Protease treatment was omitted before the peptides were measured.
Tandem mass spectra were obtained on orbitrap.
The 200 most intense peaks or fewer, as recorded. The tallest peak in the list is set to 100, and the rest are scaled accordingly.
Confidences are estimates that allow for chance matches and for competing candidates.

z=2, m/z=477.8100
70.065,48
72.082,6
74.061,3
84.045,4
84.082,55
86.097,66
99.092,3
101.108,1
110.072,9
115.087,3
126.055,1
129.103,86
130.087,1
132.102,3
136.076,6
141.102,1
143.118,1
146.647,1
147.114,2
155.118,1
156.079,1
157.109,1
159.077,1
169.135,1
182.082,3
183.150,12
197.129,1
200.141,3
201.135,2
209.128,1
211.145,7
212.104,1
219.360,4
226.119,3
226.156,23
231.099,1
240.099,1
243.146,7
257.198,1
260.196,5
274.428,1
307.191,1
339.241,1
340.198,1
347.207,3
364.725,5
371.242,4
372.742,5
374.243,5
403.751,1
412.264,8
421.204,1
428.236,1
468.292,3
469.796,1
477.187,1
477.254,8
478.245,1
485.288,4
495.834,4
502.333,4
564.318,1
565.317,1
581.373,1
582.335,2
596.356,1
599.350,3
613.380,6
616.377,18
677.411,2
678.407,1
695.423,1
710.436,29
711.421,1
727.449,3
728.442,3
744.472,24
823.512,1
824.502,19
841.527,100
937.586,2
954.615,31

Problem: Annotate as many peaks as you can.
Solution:
- 132.102: y1 +I
- 260.196: y2 +K
- 374.243: y3 +N
- 502.333: y4 +K
- 616.377: y5 +N
- 744.472: y6 +K
- 372.742: y6++
- 841.527: y7 +P
- 211.145: b2 +LP
- 339.241: b3 +K
- 581.373: b5 +NK
- 695.423: b6 +N
- 823.512: b7 +K
- 412.264: b7++
- 599.350: y5-NH3
- 727.449: y6-NH3
- 824.502: y7-NH3
- 677.411: b6-H2O
- 403.751: b7-NH3++
- 183.150: a2
- 954.615: precursor
- 226.156: internal-PK
- 243.146: internal-KN
- 340.198: internal-PKN
- 371.242: internal-KNK
- 468.292: internal-PKNK
- 485.288: internal-KNKN
- 582.335: internal-PKNKN
- 710.436: internal-PKNKNK
- 70.065: Imm-P
- 84.082: Imm-K-NH3
- 86.097: Imm-L/I
- 101.108: Imm-K

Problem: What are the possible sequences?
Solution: LPKNKNKI 0.99

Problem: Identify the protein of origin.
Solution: Tyrosine-protein kinase JAK1 (JAK1, P23458), residues 968 to 975.

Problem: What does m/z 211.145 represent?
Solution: The identity of the m/z 211.145 peak is b2: the first 2 residues (LP), charge 1+.

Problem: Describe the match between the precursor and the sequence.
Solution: The computed m/z is 477.8084; the error is therefore +3.4 ppm.

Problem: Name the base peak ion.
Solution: m/z 841.527, ion y7, the last 7 residues (PKNKNKI), charge 1+.